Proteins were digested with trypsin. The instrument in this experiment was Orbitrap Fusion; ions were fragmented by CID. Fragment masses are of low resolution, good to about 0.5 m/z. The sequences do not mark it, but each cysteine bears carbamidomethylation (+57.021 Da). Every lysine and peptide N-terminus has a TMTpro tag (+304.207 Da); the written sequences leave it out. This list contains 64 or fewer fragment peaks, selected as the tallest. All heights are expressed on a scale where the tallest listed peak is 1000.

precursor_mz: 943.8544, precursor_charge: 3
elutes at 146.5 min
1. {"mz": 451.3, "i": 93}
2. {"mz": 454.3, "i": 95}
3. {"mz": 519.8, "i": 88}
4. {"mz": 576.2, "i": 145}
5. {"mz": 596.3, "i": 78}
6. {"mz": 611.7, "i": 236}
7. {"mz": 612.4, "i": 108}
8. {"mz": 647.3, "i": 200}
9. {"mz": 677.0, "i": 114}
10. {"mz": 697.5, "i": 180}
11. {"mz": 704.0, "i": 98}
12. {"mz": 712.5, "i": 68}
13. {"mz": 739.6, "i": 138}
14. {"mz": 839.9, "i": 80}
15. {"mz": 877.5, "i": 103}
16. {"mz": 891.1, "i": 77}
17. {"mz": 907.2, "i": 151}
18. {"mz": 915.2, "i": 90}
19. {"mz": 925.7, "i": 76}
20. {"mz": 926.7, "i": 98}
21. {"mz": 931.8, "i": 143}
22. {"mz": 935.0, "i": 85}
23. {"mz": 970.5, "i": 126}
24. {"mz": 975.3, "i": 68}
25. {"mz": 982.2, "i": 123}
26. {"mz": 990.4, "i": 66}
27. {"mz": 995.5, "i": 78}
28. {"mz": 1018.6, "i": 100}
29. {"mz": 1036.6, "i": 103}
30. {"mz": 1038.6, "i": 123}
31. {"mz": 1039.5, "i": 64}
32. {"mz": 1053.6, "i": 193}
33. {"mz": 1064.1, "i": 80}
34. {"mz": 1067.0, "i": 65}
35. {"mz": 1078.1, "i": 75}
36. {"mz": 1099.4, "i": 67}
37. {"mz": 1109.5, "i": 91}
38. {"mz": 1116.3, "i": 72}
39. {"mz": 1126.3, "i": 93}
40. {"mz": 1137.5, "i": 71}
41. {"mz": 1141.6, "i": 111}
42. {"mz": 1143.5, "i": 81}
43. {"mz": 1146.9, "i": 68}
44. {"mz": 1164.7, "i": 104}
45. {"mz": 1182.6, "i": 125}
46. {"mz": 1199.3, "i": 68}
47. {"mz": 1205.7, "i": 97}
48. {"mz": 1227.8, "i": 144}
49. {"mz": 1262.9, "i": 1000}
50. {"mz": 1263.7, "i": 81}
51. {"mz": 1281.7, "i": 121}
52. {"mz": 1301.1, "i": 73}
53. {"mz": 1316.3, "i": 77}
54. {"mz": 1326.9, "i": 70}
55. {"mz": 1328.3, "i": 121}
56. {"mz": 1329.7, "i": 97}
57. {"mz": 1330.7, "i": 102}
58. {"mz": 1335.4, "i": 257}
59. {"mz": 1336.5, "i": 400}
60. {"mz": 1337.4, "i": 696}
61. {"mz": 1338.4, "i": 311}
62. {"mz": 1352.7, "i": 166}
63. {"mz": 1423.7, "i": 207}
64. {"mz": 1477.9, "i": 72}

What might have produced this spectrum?
AGYTPIMLAALAAVEAEKDMR (high, 99%)

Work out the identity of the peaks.
454.3: b6++ | 596.3: b3 | 647.3: b10++ | 677.0: y9++ | 697.5: b4 | 712.5: y10++ | 739.6: b12++ | 839.9: y13++ | 1018.6: y16++ | 1036.6: y6-NH3 | 1038.6: b7 | 1039.5: b7 iso1 | 1053.6: y6 | 1164.7: y7-H2O | 1182.6: y7 | 1199.3: y19++ | 1227.8: y20++ | 1262.9: b19++ | 1281.7: y8 | 1328.3: b20++ | 1352.7: y9 | 1423.7: y10 | 1477.9: b12

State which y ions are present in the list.
y6, y7, y8, y9, y10, y13, y16, y19 and y20.

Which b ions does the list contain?
b3, b4, b6, b7, b10, b12, b19 and b20.

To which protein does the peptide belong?
KN motif and ankyrin repeat domain-containing protein 1 (KANK1, Q14678), residues 1195 to 1215.